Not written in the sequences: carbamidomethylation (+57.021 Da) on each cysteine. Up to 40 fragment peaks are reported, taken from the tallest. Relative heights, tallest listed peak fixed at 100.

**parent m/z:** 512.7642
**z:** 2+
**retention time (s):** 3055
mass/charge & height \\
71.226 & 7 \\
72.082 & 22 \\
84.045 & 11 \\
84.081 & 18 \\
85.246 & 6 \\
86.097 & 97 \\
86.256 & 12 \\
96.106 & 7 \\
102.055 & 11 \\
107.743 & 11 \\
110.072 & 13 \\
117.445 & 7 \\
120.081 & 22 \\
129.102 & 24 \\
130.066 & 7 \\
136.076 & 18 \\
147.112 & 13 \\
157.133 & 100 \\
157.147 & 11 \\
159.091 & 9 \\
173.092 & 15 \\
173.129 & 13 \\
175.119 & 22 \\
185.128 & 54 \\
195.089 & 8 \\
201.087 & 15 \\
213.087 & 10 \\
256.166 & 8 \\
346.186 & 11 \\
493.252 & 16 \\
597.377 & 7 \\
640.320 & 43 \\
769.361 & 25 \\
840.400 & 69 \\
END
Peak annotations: 175.119 (y1 +R), 346.186 (y3 +NG), 493.252 (y4 +F), 640.320 (y5 +F), 769.361 (y6 +E), 840.400 (y7 +A), 185.128 (b2 +AL), 256.166 (b3 +A), 157.133 (a2), 173.092 (int. AE-CO), 201.087 (int. AE), 84.045 (immonium E-H2O), 86.097 (immonium L/I), 102.055 (immonium E), 120.081 (immonium F)
Leading candidate: ALAEFFNGR (99%)
Mods: none
Bond coverage: 6 of 8
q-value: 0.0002
From protein: SWIRM domain-containing protein (ASPBRDRAFT_54213, A0A1L9UKW2)
Residues: 152-160
Protein's organism: Aspergillus brasiliensis
Order taken from the database: A1-L2, N7-G8

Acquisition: Material from Aspergillus brasiliensis CBS 101740 was analysed. The sample: strain: CBS 101740; material: conidia; treatment: untreated control; dose: 0 J/cm2. Digestion enzyme: trypsin. The peptides were measured on Q Exactive HF.